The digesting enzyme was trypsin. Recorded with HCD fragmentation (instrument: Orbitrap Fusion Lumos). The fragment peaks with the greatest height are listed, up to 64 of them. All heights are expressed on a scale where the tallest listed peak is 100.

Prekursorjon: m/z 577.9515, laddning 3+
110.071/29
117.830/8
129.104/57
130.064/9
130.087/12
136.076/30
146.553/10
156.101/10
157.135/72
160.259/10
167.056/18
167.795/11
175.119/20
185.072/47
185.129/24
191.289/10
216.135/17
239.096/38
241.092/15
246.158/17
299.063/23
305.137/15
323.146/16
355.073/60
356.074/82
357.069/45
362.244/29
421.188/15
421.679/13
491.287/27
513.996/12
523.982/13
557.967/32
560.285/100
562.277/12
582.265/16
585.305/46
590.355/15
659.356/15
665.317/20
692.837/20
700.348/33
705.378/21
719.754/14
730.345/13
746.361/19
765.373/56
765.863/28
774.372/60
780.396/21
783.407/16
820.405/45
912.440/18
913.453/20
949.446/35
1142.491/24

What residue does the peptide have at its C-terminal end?
Lysine, i.e. K.

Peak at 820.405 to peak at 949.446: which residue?
The separation is 129.041, consistent with glutamate (E) at residue mass 129.043.

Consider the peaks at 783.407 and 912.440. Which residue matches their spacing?
The gap equals 129.033 and corresponds to glutamate (E), which has a residue mass of 129.043.

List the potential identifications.
ALERDPTEDDVESKK
Est. probability: 99%

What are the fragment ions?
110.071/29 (unassigned)
117.830/8 (unassigned)
129.104/57 (y(1)-H2O)
130.064/9 (unassigned)
130.087/12 (y(1)-NH3)
136.076/30 (unassigned)
146.553/10 (unassigned)
156.101/10 (unassigned)
157.135/72 (a(2))
160.259/10 (unassigned)
167.056/18 (unassigned)
167.795/11 (unassigned)
175.119/20 (unassigned)
185.072/47 (unassigned)
185.129/24 (b(2))
191.289/10 (unassigned)
216.135/17 (unassigned)
239.096/38 (unassigned)
241.092/15 (unassigned)
246.158/17 (unassigned)
299.063/23 (unassigned)
305.137/15 (unassigned)
323.146/16 (unassigned)
355.073/60 (unassigned)
356.074/82 (unassigned)
357.069/45 (unassigned)
362.244/29 (y(3))
421.188/15 (unassigned)
421.679/13 (unassigned)
491.287/27 (y(4))
513.996/12 (unassigned)
523.982/13 (unassigned)
557.967/32 (unassigned)
560.285/100 (unassigned)
562.277/12 (unassigned)
582.265/16 (unassigned)
585.305/46 (b(5))
590.355/15 (y(5))
659.356/15 (unassigned)
665.317/20 (b(6)-NH3)
692.837/20 (unassigned)
700.348/33 (unassigned)
705.378/21 (y(6))
719.754/14 (unassigned)
730.345/13 (unassigned)
746.361/19 (unassigned)
765.373/56 (y(13)-H2O^2)
765.863/28 (y(13)-NH3^2)
774.372/60 (y(13)^2)
780.396/21 (unassigned)
783.407/16 (b(7))
820.405/45 (y(7))
912.440/18 (b(8))
913.453/20 (unassigned)
949.446/35 (y(8))
1142.491/24 (b(10))

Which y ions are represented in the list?
y3, y4, y5, y6, y7, y8 and y13.

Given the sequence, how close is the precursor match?
Error +0.2 ppm vs. calculated m/z 577.9514.

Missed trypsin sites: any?
Yes, 2: after R4 and K14.